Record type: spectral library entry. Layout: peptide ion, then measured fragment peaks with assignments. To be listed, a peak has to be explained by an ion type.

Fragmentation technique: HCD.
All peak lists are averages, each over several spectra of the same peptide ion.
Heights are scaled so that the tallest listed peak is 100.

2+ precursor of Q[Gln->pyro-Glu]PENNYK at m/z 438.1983
147.113 13 y1
181.097 100 a2
209.092 86 b2
229.094 9 NN internal
310.176 48 y2
338.134 11 b3
424.222 15 y3
521.235 8 y4-NH3
538.265 12 y4
649.298 18 y5-H2O
Probability correct: 99%